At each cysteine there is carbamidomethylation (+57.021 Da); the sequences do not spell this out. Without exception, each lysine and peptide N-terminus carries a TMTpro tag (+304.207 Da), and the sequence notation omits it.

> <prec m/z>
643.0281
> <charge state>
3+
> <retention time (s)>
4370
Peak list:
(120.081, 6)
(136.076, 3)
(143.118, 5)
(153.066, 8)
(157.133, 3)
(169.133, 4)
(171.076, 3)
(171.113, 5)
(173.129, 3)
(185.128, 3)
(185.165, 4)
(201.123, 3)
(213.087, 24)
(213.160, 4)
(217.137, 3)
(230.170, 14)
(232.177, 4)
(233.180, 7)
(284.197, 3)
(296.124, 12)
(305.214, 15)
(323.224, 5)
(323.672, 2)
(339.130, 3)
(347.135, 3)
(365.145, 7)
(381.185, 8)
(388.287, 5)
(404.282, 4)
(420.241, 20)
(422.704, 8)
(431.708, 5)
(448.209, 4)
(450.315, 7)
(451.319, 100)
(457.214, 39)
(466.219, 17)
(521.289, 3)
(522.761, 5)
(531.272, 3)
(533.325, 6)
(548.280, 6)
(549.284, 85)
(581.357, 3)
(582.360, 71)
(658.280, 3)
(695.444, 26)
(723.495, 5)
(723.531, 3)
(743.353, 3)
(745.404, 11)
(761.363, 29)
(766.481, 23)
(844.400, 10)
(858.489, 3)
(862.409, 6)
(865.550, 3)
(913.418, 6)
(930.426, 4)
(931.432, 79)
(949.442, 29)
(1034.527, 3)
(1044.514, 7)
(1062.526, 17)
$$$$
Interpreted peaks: 451.319: y1+ +K, 582.360: y2+ +M, 695.444: y3+ +L, 766.481: y4+ +A, 865.550: y5+ +V, 420.241: b1+ +D, 549.284: b2+ +E, 761.363: b4+ +PD, 862.409: b5+ +T, 949.442: b6+ +S, 1062.526: b7+ +L, 531.272: b2-H2O+, 743.353: b4-H2O+, 844.400: b5-H2O+, 931.432: b6-H2O+, 1044.514: b7-H2O+, 521.289: a2+, 1034.527: a7+, 143.118: internal VA-CO, 157.133: internal AL-CO, 171.113: internal VA, 173.129: internal SL-CO, 185.128: internal AL, 185.165: internal LV-CO, 201.123: internal SL, 213.087: internal PD, 213.160: internal LV, 284.197: internal LVA, 305.214: cleaved tag
Sequence: DEPDTSLVALMK
Estimated confidence: 99%
Chemical formula: C72[13C]14H145N15[15N]4O27S | Calculated monoisotopic mass: 1926.0629 Da | Matched intensity: 71% | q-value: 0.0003 | Protein's organism: Rattus norvegicus | Order not fixed by the main ion series: P3-D4

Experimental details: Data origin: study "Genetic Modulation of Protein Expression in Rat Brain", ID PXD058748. Species sampled: Rattus norvegicus. Experimental condition: material: whole brain. The digest was prepared with trypsin. Instrument: Orbitrap Fusion (fragmentation by HCD).